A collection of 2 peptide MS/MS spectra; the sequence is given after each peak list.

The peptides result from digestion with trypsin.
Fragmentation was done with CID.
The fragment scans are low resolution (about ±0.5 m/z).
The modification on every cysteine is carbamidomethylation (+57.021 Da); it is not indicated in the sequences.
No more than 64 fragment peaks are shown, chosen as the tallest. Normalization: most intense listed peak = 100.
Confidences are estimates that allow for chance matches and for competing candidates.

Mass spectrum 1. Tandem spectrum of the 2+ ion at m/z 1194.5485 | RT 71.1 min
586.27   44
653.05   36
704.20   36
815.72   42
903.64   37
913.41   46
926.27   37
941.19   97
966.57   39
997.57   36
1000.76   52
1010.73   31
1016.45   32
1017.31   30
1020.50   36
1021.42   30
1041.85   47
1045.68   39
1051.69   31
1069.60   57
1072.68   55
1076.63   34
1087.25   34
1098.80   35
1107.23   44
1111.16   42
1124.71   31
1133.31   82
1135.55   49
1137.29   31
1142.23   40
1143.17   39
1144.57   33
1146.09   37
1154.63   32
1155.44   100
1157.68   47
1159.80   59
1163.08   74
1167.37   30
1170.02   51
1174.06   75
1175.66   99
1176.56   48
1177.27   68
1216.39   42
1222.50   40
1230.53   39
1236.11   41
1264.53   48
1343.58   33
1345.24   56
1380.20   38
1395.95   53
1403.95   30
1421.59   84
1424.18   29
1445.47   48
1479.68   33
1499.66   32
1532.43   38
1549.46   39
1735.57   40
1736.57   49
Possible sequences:
  [-17.0265]-QYLHQWSCFPDQNDVIQAR (prob. 99%)
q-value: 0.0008
Order not shown by the fragments: Q1-Q5, C8-F9, P10-D11, Q12-D14, V15-R19
Assigned peaks: y5 at 586.27 | b5 at 653.05 | b7 at 926.27 | y10 at 1155.44 | b11 at 1445.47 | y13 at 1549.46 | y14 at 1735.57 | y14 isotope at 1736.57

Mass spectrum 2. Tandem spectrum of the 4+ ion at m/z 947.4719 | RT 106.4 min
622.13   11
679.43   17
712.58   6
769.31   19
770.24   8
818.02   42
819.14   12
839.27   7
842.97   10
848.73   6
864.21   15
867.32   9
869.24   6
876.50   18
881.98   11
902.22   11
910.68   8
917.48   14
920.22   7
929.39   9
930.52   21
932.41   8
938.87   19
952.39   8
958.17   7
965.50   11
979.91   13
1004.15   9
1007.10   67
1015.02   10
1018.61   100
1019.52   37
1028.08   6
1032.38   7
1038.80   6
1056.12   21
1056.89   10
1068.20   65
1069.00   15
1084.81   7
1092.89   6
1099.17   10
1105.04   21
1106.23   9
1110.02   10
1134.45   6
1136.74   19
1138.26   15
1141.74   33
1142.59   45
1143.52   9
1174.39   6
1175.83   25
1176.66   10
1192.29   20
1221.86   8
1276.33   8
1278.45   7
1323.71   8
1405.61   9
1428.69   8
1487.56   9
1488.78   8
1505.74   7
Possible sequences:
  YVVLFFYPLDFTFVCPTEIIAFSDHAEDFRK (prob. 90%)
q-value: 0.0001
Order not shown by the fragments: Y1-V2, V3-L4, D10-F11, P16-D24, H25-K31
Assigned peaks: y17+++ at 679.43 | y18+++ at 712.58 | b6 at 769.31 | b6 isotope at 770.24 | y7 at 902.22 | y23+++ at 920.22 | b7 at 932.41 | y16++ at 938.87 | y25+++ at 1007.10 | y17++ at 1018.61 | y18++ at 1068.20 | y27+++ at 1105.04 | y19++ at 1141.74 | b9 at 1142.59 | b9 isotope at 1143.52 | y29+++ at 1175.83 | y20++ at 1192.29 | y24++ at 1428.69 | b12 at 1505.74